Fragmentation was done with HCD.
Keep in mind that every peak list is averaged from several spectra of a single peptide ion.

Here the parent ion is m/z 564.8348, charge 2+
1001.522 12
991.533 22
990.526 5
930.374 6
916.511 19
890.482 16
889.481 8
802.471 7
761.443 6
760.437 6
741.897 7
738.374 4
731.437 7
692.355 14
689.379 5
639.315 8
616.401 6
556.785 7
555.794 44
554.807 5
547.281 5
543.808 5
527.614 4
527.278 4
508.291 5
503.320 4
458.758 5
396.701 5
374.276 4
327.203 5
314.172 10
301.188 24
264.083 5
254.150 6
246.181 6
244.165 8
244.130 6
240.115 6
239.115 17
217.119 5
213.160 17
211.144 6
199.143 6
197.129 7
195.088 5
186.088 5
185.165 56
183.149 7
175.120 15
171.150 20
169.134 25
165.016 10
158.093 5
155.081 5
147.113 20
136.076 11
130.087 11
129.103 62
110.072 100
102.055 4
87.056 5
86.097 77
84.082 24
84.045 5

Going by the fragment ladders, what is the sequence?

Precursor at m/z 564.8348 and 2+, hence neutral mass 1127.655 Da.

In the y series, reading runs from the C-terminus and begins at water plus a proton (19.018):
y1 147.113: +128.095 = K
y2 246.181: +99.068 = V
y3 374.276: +128.095 = K
y4 503.320: +129.044 = E
y5 616.401: +113.081 = L/I
y6 731.437: +115.036 = D
y7 802.471: +71.034 = A
y8 916.511: +114.040 = N
Delta mass, final y ion to intact peptide (MH+): 212.15 = maybe L/I + V; order not shown

In the b series, reading runs from the N-terminus and begins at a proton (1.007):
b2 213.160: +212.153 = maybe L/I + V; order not shown
b3 327.203: +114.043 = N

Together the steps give [212.153 Da]NADLEKVK, with each open stretch written as its mass. L is written for L/I.

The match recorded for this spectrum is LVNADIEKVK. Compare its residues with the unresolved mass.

LV weighs 212.152, for the gap of 212.153.
Calculated mass 1127.655 Da; observed 1127.655 Da.

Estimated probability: 99%
Annotation:
84.05 → immonium E-H2O
84.08 → immonium K-NH3
86.10 → immonium L/I
87.06 → immonium N
102.06 → immonium E
129.10 → y(1)-H2O
130.09 → y(1)-NH3
147.11 → y(1)
185.17 → a(2)
213.16 → b(2)
246.18 → y(2)
327.20 → b(3)
374.28 → y(3)
458.76 → y(8)^2
503.32 → y(4)
508.29 → y(9)^2
616.40 → y(5)
731.44 → y(6)
738.37 → b(7)-NH3
802.47 → y(7)
916.51 → y(8)